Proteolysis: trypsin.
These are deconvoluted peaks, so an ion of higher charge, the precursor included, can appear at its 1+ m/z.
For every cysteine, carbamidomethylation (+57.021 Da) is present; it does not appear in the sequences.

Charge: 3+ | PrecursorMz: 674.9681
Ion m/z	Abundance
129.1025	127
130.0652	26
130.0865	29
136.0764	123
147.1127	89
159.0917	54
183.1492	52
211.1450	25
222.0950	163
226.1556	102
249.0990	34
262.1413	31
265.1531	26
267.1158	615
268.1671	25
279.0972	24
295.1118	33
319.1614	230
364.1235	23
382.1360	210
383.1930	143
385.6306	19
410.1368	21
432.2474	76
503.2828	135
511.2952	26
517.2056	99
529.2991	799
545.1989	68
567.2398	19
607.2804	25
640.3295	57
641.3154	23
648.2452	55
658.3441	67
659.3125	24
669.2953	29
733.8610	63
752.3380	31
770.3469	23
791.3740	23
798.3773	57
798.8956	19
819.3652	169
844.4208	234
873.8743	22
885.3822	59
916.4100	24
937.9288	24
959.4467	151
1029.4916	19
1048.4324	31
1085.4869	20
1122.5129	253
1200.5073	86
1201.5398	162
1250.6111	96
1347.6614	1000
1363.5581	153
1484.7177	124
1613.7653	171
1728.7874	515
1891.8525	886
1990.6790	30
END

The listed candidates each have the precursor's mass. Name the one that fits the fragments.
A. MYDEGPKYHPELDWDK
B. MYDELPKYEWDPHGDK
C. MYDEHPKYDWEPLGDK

Option: C; peptide: MYDEHPKYDWEPLGDK.

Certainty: secure
Assignments:
1347.66,y11
1891.85,y15
529.30,y5
267.12,a2
1728.79,y14
1122.51,y9
844.42,y7
319.16,y3
382.14,int(DEH)
1613.77,y13
819.37,int(PKYDWE)
959.45,y8
383.19,int(PLGD)
129.10,y1-H2O
1484.72,y12
136.08,immonium Y
226.16,int(PK)
1250.61,y10
147.11,y1
432.25,y4
545.20,int(YDEH)
658.34,y6
733.86,y12-H2O++
798.38,y13-H2O++
640.33,y6-H2O
159.09,immonium W
183.15,int(PL-CO)
295.11,b2
262.14,y2
130.09,y1-NH3
669.30,parent-NH3+++
265.15,y5++
268.17,int(PLG)
211.15,int(PL)
279.10,int(YD)
364.12,int(DEH-H2O)
641.32,y6-NH3
410.14,b3